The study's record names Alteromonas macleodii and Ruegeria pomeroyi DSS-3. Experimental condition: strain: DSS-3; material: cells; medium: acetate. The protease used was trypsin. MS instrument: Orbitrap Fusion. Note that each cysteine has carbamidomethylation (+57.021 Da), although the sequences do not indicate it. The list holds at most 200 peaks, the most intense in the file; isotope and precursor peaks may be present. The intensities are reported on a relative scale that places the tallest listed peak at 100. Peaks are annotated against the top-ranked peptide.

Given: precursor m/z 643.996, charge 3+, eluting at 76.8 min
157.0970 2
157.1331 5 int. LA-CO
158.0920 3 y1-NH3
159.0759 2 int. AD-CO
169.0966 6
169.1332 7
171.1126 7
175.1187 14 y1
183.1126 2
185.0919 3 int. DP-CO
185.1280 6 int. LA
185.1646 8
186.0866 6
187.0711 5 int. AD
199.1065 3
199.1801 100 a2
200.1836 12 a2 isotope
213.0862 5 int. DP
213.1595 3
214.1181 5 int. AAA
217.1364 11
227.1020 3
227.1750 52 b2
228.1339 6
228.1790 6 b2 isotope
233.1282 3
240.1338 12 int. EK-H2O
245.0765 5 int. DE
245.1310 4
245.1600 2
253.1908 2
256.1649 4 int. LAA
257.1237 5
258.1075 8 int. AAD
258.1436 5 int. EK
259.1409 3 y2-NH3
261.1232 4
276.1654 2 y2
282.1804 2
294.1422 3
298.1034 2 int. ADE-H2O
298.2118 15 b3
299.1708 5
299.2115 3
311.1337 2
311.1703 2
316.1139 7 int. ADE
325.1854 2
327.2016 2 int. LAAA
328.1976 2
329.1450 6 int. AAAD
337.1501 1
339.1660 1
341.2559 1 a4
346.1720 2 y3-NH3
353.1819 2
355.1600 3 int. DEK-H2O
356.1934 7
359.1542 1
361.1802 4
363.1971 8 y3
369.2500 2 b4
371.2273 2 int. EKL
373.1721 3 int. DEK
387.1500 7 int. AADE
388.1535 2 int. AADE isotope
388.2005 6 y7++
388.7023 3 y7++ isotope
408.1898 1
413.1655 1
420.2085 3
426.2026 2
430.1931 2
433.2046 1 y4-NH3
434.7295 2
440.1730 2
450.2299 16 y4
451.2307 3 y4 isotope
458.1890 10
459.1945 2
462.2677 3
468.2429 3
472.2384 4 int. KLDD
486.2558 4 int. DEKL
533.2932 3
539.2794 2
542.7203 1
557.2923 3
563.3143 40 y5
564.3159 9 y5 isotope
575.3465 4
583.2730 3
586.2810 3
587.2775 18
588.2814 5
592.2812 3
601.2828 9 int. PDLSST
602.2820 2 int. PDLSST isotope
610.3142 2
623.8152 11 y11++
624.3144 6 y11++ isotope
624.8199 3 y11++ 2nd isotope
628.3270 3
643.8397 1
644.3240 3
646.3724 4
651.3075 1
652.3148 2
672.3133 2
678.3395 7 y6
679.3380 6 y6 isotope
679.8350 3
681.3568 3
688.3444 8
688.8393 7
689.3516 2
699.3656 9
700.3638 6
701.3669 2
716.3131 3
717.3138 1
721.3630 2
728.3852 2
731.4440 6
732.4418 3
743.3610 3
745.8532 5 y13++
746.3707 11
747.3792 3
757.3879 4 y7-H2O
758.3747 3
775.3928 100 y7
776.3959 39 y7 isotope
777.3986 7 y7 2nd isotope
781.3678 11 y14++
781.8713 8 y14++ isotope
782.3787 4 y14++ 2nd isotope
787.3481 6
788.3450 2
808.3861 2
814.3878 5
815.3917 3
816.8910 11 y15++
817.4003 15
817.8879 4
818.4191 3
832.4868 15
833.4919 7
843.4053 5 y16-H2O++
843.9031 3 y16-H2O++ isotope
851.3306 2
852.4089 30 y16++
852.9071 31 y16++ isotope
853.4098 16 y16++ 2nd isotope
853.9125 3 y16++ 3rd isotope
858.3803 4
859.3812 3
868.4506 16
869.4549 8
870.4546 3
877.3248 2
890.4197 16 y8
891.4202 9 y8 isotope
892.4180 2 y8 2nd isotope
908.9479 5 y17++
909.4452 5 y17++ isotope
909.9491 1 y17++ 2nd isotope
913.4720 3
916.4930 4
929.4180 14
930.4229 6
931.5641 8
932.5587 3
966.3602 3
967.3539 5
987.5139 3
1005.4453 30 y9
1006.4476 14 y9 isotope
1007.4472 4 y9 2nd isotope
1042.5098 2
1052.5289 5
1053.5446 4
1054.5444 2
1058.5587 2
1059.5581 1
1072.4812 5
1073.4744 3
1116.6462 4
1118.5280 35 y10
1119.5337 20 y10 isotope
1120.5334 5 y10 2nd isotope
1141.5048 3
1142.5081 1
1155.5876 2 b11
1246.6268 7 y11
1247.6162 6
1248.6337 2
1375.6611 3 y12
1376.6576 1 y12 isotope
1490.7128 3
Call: LLAAADEKLDDPDLSSTR
Probability: 99%
Modified residues: none; Intensity explained: 65%; Backbone bonds with an ion: 17 of 17; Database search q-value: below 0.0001; Measured neutral mass: 1928.966 Da; Stretches of unproven order: none